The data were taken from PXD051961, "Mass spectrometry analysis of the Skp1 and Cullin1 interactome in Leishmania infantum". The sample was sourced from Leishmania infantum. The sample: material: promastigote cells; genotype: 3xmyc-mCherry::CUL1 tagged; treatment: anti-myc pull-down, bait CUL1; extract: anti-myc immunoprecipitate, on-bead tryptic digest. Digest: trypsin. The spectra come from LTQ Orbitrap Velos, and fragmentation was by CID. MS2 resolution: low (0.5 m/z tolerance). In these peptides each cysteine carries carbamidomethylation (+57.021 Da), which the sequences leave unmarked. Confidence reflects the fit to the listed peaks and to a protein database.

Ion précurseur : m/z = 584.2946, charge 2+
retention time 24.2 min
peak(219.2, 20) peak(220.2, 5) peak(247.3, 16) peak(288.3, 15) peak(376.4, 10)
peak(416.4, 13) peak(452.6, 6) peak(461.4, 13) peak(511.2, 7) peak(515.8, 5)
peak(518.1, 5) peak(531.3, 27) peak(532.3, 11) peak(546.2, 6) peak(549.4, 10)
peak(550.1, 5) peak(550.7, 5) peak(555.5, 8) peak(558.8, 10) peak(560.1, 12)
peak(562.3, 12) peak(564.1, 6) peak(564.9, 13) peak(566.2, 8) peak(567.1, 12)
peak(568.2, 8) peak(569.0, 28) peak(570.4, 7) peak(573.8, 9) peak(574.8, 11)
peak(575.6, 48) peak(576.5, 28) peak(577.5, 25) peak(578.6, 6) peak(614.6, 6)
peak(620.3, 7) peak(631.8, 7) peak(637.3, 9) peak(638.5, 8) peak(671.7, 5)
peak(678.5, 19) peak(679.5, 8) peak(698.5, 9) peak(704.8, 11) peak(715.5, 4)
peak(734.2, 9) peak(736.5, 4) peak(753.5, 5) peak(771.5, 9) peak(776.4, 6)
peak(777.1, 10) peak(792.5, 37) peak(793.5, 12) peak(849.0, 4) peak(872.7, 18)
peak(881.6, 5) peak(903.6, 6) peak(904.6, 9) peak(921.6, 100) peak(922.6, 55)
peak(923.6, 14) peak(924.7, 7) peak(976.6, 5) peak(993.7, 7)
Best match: FVENFDQLR
How sure: secure
Mods: none
Chemical formula: C53H78N14O16
Precursor error: +2.2 ppm
Explained intensity: 49%
Bonds covered: 7 of 8
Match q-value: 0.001
From protein: Glutaminyl_cyclase_-_putative (LINF_050014700, A0A6L0WHU8)
Measured neutral mass: 1166.575 Da
Peaks accounted for: y7 921.6; y7 M+1 922.6; prec-H2O^2+ 575.6; y6 792.5; y4 531.3; y5 678.5; b2 247.3; y2 288.3; y7^2+ 461.4; y3 416.4; y6 M+1 793.5; y4 M+1 532.3; b3 376.4; b5 637.3; y5 M+1 679.5; b8 993.7; b5-NH3 620.3; y7-H2O 903.6; b8-NH3 976.6